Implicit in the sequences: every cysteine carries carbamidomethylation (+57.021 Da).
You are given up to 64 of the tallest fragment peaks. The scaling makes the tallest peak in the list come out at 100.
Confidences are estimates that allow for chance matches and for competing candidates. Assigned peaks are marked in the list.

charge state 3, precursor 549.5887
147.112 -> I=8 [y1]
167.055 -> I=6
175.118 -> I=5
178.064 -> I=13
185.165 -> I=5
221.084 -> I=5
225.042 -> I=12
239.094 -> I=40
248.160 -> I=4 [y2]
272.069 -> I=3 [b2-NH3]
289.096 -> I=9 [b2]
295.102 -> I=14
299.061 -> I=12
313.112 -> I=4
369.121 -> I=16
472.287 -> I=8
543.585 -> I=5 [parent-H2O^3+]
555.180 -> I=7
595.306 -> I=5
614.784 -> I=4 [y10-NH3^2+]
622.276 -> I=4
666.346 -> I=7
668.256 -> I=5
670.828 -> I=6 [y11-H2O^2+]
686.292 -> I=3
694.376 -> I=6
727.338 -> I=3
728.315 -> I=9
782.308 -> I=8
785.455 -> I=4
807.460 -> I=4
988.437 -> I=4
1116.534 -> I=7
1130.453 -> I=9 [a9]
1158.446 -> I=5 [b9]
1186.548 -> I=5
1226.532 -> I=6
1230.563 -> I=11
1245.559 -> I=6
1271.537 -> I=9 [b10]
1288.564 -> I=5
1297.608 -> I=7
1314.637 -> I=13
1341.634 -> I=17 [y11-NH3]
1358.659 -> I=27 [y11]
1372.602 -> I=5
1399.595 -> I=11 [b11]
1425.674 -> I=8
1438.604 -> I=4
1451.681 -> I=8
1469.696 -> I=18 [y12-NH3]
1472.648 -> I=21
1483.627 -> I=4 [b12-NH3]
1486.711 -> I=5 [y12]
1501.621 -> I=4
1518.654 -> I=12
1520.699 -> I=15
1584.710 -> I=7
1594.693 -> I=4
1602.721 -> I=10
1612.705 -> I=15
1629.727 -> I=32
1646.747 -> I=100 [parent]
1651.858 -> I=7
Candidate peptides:
1) CQLEINFNTLQTK, carrying a calcium ion in place of two protons (+37.947 Da) at an undetermined site: probable

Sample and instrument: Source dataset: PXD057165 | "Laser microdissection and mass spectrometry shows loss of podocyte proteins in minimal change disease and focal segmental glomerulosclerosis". Organism(s): Homo sapiens. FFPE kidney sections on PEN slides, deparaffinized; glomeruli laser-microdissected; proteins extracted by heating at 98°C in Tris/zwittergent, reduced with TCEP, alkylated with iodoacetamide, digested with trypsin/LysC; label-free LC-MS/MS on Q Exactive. The sample: material: kidney glomeruli (laser-microdissected, FFPE biopsy); clinical group: membranous nephropathy. The proteins were cleaved with trypsin. Instrument used: Q Exactive.